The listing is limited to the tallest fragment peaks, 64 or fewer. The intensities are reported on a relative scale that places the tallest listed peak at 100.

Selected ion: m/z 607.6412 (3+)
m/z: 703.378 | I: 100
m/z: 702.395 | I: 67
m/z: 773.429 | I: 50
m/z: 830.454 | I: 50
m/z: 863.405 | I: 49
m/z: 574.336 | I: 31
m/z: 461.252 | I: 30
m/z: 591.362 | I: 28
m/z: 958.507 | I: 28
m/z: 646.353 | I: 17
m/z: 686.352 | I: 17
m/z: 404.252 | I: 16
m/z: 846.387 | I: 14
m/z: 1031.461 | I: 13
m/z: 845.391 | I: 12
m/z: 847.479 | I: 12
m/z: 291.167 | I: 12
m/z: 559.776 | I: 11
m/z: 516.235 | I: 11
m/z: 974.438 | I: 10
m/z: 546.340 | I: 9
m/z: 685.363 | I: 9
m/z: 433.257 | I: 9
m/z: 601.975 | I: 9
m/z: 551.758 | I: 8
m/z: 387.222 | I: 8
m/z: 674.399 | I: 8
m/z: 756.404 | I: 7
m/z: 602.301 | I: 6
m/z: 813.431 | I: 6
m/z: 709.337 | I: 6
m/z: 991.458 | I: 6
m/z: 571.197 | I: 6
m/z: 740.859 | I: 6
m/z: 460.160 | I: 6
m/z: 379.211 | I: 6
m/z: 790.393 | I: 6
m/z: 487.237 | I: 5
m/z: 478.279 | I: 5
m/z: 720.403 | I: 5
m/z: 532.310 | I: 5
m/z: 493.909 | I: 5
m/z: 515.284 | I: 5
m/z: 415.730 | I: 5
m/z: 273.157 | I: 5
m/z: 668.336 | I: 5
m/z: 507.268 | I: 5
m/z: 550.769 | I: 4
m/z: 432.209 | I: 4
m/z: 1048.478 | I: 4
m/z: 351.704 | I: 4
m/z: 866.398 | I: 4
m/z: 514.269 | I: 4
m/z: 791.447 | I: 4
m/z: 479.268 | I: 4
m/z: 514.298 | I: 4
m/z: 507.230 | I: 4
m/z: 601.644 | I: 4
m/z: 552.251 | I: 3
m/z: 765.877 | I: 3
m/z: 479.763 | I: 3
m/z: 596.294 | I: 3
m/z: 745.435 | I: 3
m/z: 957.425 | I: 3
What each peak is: nothing assigned
Rank 1: unidentified

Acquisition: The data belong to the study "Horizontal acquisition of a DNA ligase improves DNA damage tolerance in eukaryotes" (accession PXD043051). In terms of species, the sample is from Adineta vaga. Experimental condition: material: whole animal soluble protein extract. Protein digestion was performed with trypsin. The instrument in this experiment was timsTOF Pro.